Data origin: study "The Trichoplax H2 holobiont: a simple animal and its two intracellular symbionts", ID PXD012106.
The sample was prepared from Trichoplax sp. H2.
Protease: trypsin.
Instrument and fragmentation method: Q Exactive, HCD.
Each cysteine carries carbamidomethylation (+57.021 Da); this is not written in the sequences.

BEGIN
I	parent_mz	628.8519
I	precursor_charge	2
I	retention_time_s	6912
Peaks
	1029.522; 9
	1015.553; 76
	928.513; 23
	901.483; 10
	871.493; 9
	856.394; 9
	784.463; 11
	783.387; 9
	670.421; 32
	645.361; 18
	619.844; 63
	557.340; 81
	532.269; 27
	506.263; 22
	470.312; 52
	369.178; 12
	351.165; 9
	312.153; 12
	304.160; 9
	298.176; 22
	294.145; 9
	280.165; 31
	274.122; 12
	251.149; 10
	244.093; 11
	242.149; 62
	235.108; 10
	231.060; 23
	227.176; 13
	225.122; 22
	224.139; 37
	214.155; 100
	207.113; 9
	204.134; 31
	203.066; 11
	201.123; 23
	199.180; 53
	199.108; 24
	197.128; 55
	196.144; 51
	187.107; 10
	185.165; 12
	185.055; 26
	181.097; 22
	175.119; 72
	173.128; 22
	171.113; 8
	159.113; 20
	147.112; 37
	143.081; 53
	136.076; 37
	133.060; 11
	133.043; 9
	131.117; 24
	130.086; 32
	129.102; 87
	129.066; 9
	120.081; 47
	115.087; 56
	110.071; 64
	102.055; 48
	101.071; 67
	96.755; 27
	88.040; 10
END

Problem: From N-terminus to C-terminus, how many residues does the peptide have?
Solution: 12 amino acid residues.

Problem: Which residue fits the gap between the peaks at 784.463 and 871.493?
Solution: For a gap of 87.030, the match is serine (S), with residue mass 87.032.

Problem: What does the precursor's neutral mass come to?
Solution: It is 1255.689 Da, since (m/z − 1.00728) × 2 gives that value.

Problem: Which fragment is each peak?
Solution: a2 at 214.16, y5 at 557.34, y10 at 1015.55, y1 at 175.12, a1 at 101.07, parent-H2O 2+ at 619.84, b2 at 242.15, y4 at 470.31, b2-H2O at 224.14, y6 at 670.42, internal ISP-H2O at 280.17, y9 at 928.51, internal ISP at 298.18, b2-NH3 at 225.12, b4-NH3 at 369.18, b3-NH3 at 312.15, y7 at 784.46, y8 at 871.49

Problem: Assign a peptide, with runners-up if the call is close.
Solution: QLSGSNISPVVR
P(correct): 99%

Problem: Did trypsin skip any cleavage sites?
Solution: None.